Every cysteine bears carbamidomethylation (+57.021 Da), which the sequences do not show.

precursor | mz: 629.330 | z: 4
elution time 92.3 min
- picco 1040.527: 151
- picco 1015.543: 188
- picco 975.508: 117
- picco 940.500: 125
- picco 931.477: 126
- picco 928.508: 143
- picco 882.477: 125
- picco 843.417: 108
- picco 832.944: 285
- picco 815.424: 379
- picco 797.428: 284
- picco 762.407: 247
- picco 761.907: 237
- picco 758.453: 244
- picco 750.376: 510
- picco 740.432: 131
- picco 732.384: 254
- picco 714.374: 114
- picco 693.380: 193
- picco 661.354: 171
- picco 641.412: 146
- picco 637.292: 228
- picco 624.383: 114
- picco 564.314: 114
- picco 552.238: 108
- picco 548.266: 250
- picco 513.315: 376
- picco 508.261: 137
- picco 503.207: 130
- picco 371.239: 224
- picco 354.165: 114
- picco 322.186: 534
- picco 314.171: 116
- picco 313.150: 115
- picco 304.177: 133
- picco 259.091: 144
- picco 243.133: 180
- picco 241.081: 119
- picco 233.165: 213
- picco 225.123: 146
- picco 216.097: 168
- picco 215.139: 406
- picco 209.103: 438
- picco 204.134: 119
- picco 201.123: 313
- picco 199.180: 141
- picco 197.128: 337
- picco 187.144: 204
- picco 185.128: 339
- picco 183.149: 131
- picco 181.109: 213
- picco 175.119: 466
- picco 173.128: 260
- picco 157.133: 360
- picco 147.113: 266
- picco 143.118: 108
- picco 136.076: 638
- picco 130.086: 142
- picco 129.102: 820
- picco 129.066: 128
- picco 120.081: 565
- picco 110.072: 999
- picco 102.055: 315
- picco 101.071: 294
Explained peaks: {"y1": 175.119, "y7": 758.453, "y12++": 693.380, "y13++": 761.907, "y14++": 797.428, "y15++": 832.944, "y16++": 882.477, "y18++": 975.508, "b2": 209.103, "b3": 322.186, "b5": 564.314, "b7": 750.376, "y7-H2O": 740.432, "y17-NH3++": 931.477, "b3-H2O": 304.177, "a2": 181.109, "LEA internal": 314.171, "imm Q": 101.071, "imm E": 102.055, "imm H": 110.072, "y13++ 13C": 762.407}
Candidate sequences:
1. HALLEADVAAHQDRIDGITIQAR via the M+1 peak, 0.90
Modified residues: none; Chemical formula: C107H177N35O35; Calculated monoisotopic mass: 2512.3146 Da; Matched intensity: 38%; Protein's organism: Homo sapiens; Neutral mass: 2513.291 Da (M+1 peak); Stretches of unproven order: H1-A2, L4-E5, A6-D7, Q12-D16, G17-A22

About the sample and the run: Organism of origin: Homo sapiens. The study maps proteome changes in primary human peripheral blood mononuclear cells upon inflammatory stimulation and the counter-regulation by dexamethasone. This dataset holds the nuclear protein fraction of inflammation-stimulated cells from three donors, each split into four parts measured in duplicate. Sample conditions: material: peripheral blood mononuclear cells; treatment: inflammatory stimulation; extract: nuclear proteins; method: Q Exactive LC-MS/MS. Proteolysis: trypsin. Note that fragmentation was by HCD.